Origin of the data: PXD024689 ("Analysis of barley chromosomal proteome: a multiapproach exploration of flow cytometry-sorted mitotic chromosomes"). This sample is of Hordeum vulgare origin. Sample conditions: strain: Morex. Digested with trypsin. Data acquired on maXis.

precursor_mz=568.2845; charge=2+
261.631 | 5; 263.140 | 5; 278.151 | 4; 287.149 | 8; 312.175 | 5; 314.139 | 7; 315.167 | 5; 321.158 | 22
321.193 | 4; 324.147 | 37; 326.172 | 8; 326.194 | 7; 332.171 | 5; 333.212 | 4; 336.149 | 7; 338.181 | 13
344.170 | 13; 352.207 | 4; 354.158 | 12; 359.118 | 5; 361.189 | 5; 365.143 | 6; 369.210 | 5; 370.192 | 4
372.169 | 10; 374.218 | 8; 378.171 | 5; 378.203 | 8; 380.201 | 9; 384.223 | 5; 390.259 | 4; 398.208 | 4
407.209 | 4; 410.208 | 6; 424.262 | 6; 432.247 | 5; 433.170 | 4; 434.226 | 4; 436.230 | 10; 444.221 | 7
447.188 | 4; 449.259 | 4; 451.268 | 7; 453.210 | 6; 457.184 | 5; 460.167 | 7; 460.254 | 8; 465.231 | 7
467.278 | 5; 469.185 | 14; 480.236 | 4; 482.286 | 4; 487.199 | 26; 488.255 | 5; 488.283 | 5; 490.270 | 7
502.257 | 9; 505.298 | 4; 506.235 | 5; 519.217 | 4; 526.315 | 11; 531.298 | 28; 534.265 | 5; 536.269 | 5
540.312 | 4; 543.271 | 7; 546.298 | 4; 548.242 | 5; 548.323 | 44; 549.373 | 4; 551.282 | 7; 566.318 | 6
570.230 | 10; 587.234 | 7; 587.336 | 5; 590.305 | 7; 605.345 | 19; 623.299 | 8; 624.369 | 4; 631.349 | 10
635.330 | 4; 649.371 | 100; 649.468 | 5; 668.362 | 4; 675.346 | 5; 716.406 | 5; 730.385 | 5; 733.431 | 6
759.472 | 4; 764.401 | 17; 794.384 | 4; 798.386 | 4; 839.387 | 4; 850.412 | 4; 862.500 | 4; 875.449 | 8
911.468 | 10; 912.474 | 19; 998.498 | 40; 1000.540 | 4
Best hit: HSFDTPLYR
Certainty: 99%
Mass error: +7.6 ppm
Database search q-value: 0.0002
Protein's organism: Hordeum vulgare
Measured neutral mass: 1134.554 Da
Peaks accounted for:
- 338.181: y2
- 451.268: y3
- 548.323: y4
- 649.371: y5
- 764.401: y6
- 911.468: y7
- 998.498: y8
- 372.169: b3
- 487.199: b4
- 798.386: b7
- 321.158: y2-NH3
- 531.298: y4-NH3
- 354.158: b3-H2O
- 469.185: b4-H2O
- 570.230: b5-H2O
- 344.170: a3
- 314.139: int DTP